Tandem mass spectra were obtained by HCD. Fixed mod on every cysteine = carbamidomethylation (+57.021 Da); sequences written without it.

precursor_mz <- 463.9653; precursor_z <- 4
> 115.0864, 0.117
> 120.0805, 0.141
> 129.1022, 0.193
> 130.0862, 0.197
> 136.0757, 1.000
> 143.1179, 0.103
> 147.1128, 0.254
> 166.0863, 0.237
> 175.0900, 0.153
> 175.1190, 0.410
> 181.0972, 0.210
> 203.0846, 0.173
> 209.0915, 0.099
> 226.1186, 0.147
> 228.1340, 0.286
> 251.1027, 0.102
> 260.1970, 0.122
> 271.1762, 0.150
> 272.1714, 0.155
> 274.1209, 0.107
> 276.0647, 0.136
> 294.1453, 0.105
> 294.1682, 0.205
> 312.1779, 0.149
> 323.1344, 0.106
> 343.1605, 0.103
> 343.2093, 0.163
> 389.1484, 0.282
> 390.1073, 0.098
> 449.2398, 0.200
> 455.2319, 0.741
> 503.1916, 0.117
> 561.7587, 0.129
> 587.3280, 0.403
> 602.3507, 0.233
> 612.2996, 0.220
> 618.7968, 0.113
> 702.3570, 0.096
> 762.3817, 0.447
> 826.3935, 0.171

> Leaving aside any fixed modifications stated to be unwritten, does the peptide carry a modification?
No, nothing to report.

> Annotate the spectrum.
y1 +R 175.12
y2 +H 312.18
y3 +H 449.24
y4 +Y 612.30
y6 +DV 826.39
y10^2 618.80
b2 +MA 203.08
b3 +A 274.12
b4 +D 389.15
y2-18 294.17
y9-17^2 561.76
a2 175.09
immonium Y 136.08

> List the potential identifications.
MAADIDPQNADVYHHR
ID confidence: 99%

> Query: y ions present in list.
y1, y2, y3, y4, y6 and y10.

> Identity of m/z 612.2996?
For m/z 612.2996, the assignment is y4: the last 4 residues (YHHR), charge 1+.